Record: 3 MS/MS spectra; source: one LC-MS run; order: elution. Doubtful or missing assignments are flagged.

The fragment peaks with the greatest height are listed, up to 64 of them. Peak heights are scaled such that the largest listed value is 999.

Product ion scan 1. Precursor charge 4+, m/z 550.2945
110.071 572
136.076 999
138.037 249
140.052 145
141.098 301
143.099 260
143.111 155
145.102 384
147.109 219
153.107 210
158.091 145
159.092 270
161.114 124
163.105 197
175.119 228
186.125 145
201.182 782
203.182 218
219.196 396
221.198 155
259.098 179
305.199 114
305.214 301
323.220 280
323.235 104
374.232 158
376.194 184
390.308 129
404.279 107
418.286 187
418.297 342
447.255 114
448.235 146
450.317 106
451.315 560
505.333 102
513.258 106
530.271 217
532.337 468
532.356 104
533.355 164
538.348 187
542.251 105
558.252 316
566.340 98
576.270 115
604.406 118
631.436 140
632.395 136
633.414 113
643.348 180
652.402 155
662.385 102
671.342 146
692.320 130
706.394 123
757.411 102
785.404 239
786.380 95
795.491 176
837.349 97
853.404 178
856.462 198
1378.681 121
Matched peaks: {"136.08": "imm. Y", "451.32": "y1", "558.25": "b5", "785.40": "b7", "538.35": "y2", "643.35": "a6", "652.40": "y3", "671.34": "b6", "706.39": "y4-NH3"}
Candidate sequences:
1. RDGQTLNVLVTYDANSK(+304.21)	likely

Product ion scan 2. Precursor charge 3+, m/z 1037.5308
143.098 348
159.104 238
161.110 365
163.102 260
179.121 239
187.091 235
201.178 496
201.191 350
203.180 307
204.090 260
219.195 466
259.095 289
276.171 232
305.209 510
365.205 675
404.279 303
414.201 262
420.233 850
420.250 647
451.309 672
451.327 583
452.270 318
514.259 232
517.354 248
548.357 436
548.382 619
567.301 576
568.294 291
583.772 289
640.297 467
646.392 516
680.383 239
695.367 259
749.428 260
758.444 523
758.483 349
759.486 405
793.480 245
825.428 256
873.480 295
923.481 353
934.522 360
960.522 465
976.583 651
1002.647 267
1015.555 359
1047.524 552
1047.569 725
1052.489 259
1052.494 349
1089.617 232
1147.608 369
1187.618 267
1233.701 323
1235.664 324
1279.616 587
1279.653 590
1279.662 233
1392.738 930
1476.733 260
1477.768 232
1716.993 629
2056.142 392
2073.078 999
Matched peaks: {"1279.62": "b8", "567.30": "b2", "1047.52": "y10", "758.44": "y7", "960.52": "y9", "1052.49": "b6", "873.48": "y8", "1476.73": "y15", "695.37": "b3", "276.17": "y2"}
Candidate sequences:
1. (+304.21)-FDQNNENLIIQGDASVSSN(+0.98)GALQLTR at M+1	likely

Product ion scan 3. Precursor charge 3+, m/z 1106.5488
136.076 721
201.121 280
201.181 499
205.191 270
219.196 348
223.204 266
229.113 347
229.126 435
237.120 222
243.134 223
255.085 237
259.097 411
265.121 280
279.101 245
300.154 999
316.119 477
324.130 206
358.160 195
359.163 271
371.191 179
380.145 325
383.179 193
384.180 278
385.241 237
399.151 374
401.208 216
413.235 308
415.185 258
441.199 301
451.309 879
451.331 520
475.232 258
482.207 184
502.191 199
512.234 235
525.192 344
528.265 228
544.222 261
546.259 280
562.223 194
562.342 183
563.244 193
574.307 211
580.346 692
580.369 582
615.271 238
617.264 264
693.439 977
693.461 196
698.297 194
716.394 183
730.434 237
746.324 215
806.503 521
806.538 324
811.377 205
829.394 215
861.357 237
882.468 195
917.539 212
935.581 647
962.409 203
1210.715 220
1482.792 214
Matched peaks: {"300.15": "b3", "693.44": "y3", "136.08": "imm. Y", "935.58": "y5", "580.37": "y2", "380.15": "TYD internal", "806.54": "y4", "413.24": "b4", "201.12": "a2", "415.19": "DAID internal", "385.24": "a4", "528.27": "b5", "1210.72": "y7", "829.39": "b8", "1482.79": "y11", "811.38": "b8-H2O", "358.16": "IDE internal", "562.34": "y2-H2O", "371.19": "QEI internal"}
Candidate sequences:
1. IDAIDEATYTYDYTISGGTGFQEILEK(+304.21)	very likely

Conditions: This sample is of Arachis hypogaea origin. Conditions of this sample: run type: fraction series; material: shell; extract: high-pH reversed-phase peptide fraction; itraq channels: mixed treatment conditions. Protease: trypsin. The mass spectrometer was TripleTOF 5600.